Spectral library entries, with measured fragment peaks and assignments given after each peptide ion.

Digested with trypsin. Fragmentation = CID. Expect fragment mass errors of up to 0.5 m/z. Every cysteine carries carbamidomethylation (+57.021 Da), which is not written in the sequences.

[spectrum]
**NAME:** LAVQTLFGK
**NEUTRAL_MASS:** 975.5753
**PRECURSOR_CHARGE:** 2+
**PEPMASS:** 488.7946
Ion m/z | height | label
--- | --- | ---
157.1 | 11 | a2
185.1 | 23 | b2
204.0 | 9 | y2
228.0 | 13 | 
239.1 | 8 | 
284.2 | 15 | b3
351.1 | 20 | y3
375.1 | 14 | 
387.8 | 12 | 
396.8 | 72 | y7^2
402.3 | 9 | 
403.2 | 9 | 
407.0 | 8 | 
422.2 | 8 | 
431.5 | 9 | 
432.5 | 12 | y8^2
435.9 | 12 | 
436.8 | 8 | 
443.2 | 13 | 
444.2 | 7 | 
452.0 | 8 | 
453.2 | 21 | 
453.9 | 17 | 
455.1 | 10 | 
457.4 | 8 | 
458.6 | 8 | 
461.4 | 8 | 
462.2 | 33 | 
463.1 | 13 | 
464.3 | 15 | y4
467.1 | 9 | 
468.4 | 14 | 
470.1 | 29 | 
471.1 | 43 | 
472.0 | 26 | 
473.5 | 9 | 
474.5 | 11 | 
475.5 | 9 | 
476.3 | 12 | 
477.2 | 13 | 
478.3 | 35 | 
479.5 | 97 | p-18^2
480.3 | 70 | 
481.2 | 7 | 
482.2 | 35 | 
565.4 | 33 | y5
566.3 | 8 | y5 M+1
602.3 | 16 | 
618.4 | 8 | 
626.4 | 16 | b6
632.6 | 16 | 
667.3 | 13 | 
676.3 | 7 | y6-17
692.4 | 9 | 
693.4 | 53 | y6
694.4 | 23 | y6 M+1
715.3 | 10 | 
749.4 | 28 | 
750.4 | 9 | 
773.4 | 12 | b7
792.5 | 100 | y7
793.4 | 28 | y7 M+1
863.5 | 16 | y8
864.5 | 10 | y8 M+1
Conf.: 0.99

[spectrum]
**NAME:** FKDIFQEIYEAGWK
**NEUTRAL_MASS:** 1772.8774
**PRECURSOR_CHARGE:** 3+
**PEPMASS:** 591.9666
Ion m/z | height | label
--- | --- | ---
377.2 | 6 | 
390.2 | 12 | y3
434.0 | 9 | y7^2
454.7 | 5 | b7^2
455.6 | 4 | 
461.2 | 8 | y4
497.5 | 30 | 
498.2 | 7 | y8^2
499.2 | 4 | 
502.1 | 7 | 
504.3 | 6 | b4
511.3 | 33 | b8^2
512.4 | 6 | 
515.2 | 5 | 
518.4 | 4 | 
519.3 | 5 | 
526.8 | 17 | 
551.5 | 4 | 
553.4 | 8 | 
556.2 | 8 | 
557.2 | 20 | 
558.2 | 6 | 
561.0 | 7 | 
562.2 | 6 | 
564.2 | 5 | 
565.1 | 4 | 
565.9 | 23 | 
570.1 | 49 | 
571.0 | 8 | 
572.3 | 15 | y5-18
573.3 | 8 | 
574.0 | 14 | 
575.3 | 100 | 
576.3 | 8 | 
579.3 | 14 | 
580.3 | 9 | 
581.4 | 8 | 
582.6 | 15 | 
583.5 | 12 | 
584.5 | 5 | 
628.5 | 4 | 
635.6 | 4 | 
636.3 | 5 | 
651.3 | 7 | b5
657.3 | 5 | b10^2
658.4 | 5 | 
693.0 | 6 | 
712.2 | 10 | 
713.0 | 6 | 
722.4 | 8 | 
723.2 | 5 | 
753.3 | 43 | y6
754.3 | 23 | y6 M+1
779.4 | 5 | b6
780.7 | 4 | 
800.5 | 4 | 
814.5 | 9 | b13^2
866.4 | 9 | y7
867.4 | 6 | y7 M+1
893.4 | 4 | 
908.4 | 11 | b7
909.4 | 5 | b7 M+1
956.4 | 10 | 
995.4 | 6 | y8
Conf.: 0.99

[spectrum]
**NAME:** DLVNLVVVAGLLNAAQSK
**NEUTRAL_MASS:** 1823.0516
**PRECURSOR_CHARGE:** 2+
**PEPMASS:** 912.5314
Ion m/z | height | label
--- | --- | ---
504.3 | 16 | y5
618.3 | 51 | y6
659.3 | 17 | 
731.4 | 45 | y7
732.3 | 27 | y7 M+1
755.4 | 20 | 
794.5 | 16 | 
801.2 | 17 | 
805.7 | 23 | 
812.0 | 20 | 
814.3 | 41 | 
821.2 | 100 | 
822.2 | 16 | 
830.2 | 25 | 
831.0 | 17 | 
832.4 | 30 | 
844.6 | 50 | y8
846.5 | 19 | 
859.6 | 34 | 
860.6 | 21 | 
863.4 | 22 | 
870.9 | 28 | 
871.9 | 33 | 
874.1 | 22 | 
875.9 | 27 | 
876.6 | 21 | 
877.7 | 30 | 
879.0 | 34 | 
880.0 | 17 | 
885.2 | 72 | 
886.0 | 32 | 
887.1 | 23 | 
892.2 | 47 | 
893.5 | 24 | 
894.5 | 58 | 
895.1 | 67 | 
895.9 | 25 | 
899.3 | 23 | 
900.7 | 85 | 
901.5 | 54 | y9
902.4 | 36 | y9 M+1
903.4 | 40 | p-18^2
904.2 | 20 | 
946.0 | 16 | 
947.4 | 21 | 
972.6 | 37 | y10
980.5 | 17 | b10
981.4 | 34 | 
993.5 | 15 | 
996.4 | 16 | 
1033.0 | 17 | 
1051.3 | 17 | 
1058.1 | 24 | 
1093.6 | 32 | b11
1094.6 | 17 | b11 M+1
1114.9 | 16 | 
1170.7 | 23 | y12
1206.8 | 54 | b12
1207.8 | 16 | b12 M+1
1391.7 | 16 | b14
1462.8 | 25 | b15
1477.6 | 21 | 
1478.6 | 27 | 
1610.8 | 41 | 
Conf.: 0.99

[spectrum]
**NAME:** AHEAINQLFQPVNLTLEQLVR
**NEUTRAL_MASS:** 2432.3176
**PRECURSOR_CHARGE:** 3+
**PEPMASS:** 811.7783
Ion m/z | height | label
--- | --- | ---
515.3 | 13 | y4
519.2 | 12 | 
576.8 | 12 | b10^2
641.3 | 25 | y11^2
642.2 | 10 | 
644.3 | 15 | y5
675.1 | 11 | b12^2
697.5 | 10 | 
705.4 | 13 | y12^2
712.3 | 9 | 
729.1 | 11 | 
731.8 | 13 | b13^2
744.2 | 14 | 
745.5 | 11 | 
747.8 | 10 | 
754.5 | 11 | 
763.4 | 12 | 
772.3 | 10 | 
776.2 | 23 | 
777.1 | 36 | 
778.6 | 16 | 
779.5 | 18 | 
784.8 | 11 | 
785.9 | 16 | 
788.5 | 30 | b14^2
792.0 | 11 | 
793.1 | 16 | 
793.7 | 13 | 
794.3 | 75 | 
795.2 | 18 | 
796.8 | 100 | 
797.6 | 19 | 
799.6 | 24 | 
800.6 | 29 | 
801.6 | 9 | 
802.5 | 25 | 
830.6 | 16 | 
839.1 | 12 | b15^2
856.8 | 10 | 
858.5 | 20 | y7
860.6 | 10 | 
872.6 | 13 | 
877.5 | 13 | b8
878.5 | 13 | 
879.6 | 11 | 
890.8 | 18 | 
895.6 | 16 | b16^2
916.5 | 11 | 
917.5 | 15 | 
918.4 | 9 | 
994.7 | 13 | 
1023.9 | 12 | b18^2
1024.7 | 12 | 
1029.8 | 13 | 
1030.7 | 12 | 
1072.6 | 10 | 
1080.8 | 26 | b19^2
1085.6 | 17 | y9
1086.7 | 12 | y9 M+1
1121.6 | 13 | 
1130.3 | 20 | b20^2
1152.5 | 23 | b10
1281.7 | 20 | y11
1282.7 | 14 | y11 M+1
Conf.: 0.99

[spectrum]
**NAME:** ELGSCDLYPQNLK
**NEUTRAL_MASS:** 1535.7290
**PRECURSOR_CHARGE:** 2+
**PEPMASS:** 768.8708
Ion m/z | height | label
--- | --- | ---
599.3 | 100 | y5
600.4 | 19 | y5 M+1
639.4 | 7 | 
644.2 | 15 | b6-18
645.4 | 5 | b6-18 M+1
647.6 | 9 | 
653.6 | 6 | 
662.1 | 5 | b6
666.7 | 5 | 
669.3 | 29 | 
670.1 | 7 | 
687.2 | 5 | 
688.1 | 6 | 
696.2 | 8 | 
697.4 | 5 | 
710.6 | 6 | 
713.2 | 6 | 
715.7 | 11 | 
716.5 | 18 | 
717.7 | 10 | 
718.6 | 8 | 
719.8 | 12 | 
723.8 | 6 | 
727.1 | 7 | 
728.0 | 16 | 
729.8 | 5 | 
730.7 | 6 | 
732.3 | 7 | 
733.4 | 19 | 
734.2 | 7 | 
735.2 | 7 | 
736.6 | 9 | 
738.0 | 8 | 
741.8 | 9 | 
743.0 | 5 | 
744.5 | 15 | 
745.5 | 8 | 
746.6 | 5 | 
749.1 | 5 | 
750.4 | 30 | 
751.4 | 25 | 
752.3 | 8 | 
753.7 | 6 | 
756.4 | 7 | 
757.3 | 29 | b7-18
758.5 | 13 | b7-18 M+1
759.5 | 23 | 
760.2 | 11 | 
762.4 | 15 | y6
825.4 | 5 | 
842.5 | 5 | 
899.5 | 10 | 
908.6 | 5 | 
920.4 | 29 | b8-18
921.3 | 6 | b8-18 M+1
933.8 | 5 | 
938.4 | 20 | b8
939.3 | 7 | b8 M+1
990.5 | 5 | y8
991.5 | 5 | 
998.4 | 5 | 
1051.1 | 6 | 
1150.6 | 8 | y9
1294.7 | 6 | y11
Conf.: 0.99